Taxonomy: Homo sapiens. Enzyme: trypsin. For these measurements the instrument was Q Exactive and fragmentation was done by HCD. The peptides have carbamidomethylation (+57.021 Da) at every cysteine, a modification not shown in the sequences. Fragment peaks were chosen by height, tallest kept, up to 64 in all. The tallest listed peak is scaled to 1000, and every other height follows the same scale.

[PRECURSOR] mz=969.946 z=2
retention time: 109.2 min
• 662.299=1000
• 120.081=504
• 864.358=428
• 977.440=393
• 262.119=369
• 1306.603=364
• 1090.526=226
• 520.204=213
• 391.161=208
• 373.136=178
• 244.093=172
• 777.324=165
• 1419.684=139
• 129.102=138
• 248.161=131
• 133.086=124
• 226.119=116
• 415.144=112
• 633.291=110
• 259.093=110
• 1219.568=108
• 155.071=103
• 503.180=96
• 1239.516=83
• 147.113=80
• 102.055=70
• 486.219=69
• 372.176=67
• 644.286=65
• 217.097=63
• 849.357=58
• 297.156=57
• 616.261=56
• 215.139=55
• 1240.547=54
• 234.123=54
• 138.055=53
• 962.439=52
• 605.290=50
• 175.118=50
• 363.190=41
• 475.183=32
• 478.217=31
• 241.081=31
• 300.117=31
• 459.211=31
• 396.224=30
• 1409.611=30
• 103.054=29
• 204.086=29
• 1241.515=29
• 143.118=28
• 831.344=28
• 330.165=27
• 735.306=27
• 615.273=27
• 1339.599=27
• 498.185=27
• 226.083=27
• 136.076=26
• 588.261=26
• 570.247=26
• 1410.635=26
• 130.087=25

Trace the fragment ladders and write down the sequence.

From precursor m/z 969.946 and charge 2+, the neutral mass comes to 1937.877 Da.

y series, C-terminal end first, starting from the mass of water plus a proton (19.018):
y1 147.113: +128.095 = K
y2 248.161: +101.048 = T
y3 363.190: +115.029 = D
y4 478.217: +115.027 = D
y6 662.299: +184.082 = maybe P + S; order not shown
y7 777.324: +115.025 = D
y8 864.358: +87.034 = S
y9 977.440: +113.082 = L/I
y10 1090.526: +113.086 = L/I
y11 1219.568: +129.042 = E
y12 1306.603: +87.035 = S
y13 1419.684: +113.081 = L/I
What is left from the last y ion to MH+: 519.20 = residues left unassigned

b ladder as read from the N-terminus, with a proton (1.007) as the base:
b2 262.119: +261.112 = maybe F + N; order not shown
b3 391.161: +129.042 = E
b4 520.204: +129.043 = E
b5 633.291: +113.087 = L/I
b7 849.357: +216.066 = maybe D + T, or E + S; order not shown
b8 962.439: +113.082 = L/I

These singly charged ions give only part of the sequence: [261.112 Da]EELSELLSD[184.082 Da]DDTK. L = Leu or Ile.

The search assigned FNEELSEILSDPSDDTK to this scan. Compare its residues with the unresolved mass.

261.112 Da is FN, whose residues add up to 261.111.
184.082 Da is PS, whose residues add up to 184.085.
Calculated mass 1937.874 Da; observed 1937.877 Da.

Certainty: very high, 99%
Ion assignments: 102.055 [imm. E], 120.081 [imm. F], 129.102 [y(1)-H2O], 130.087 [y(1)-NH3], 147.113 [y(1)], 226.083 [internal-NE-H2O], 234.123 [a(2)], 241.081 [internal-EE-H2O], 244.093 [internal-NE], 248.161 [y(2)], 259.093 [internal-EE], 262.119 [b(2)], 300.117 [internal-SDP], 330.165 [internal-ELS], 363.190 [y(3)], 372.176 [internal-EEL], 373.136 [internal-NEE], 391.161 [b(3)], 415.144 [internal-DPSD], 459.211 [internal-EELS], 478.217 [y(4)], 486.219 [internal-NEEL], 503.180 [b(4)-NH3], 520.204 [b(4)], 605.290 [a(5)], 615.273 [b(5)-H2O], 616.261 [b(5)-NH3], 633.291 [b(5)], 644.286 [y(6)-H2O], 662.299 [y(6)], 777.324 [y(7)], 831.344 [b(7)-H2O], 849.357 [b(7)], 864.358 [y(8)], 962.439 [b(8)], 977.440 [y(9)], 1090.526 [y(10)], 1219.568 [y(11)], 1306.603 [y(12)], 1419.684 [y(13)]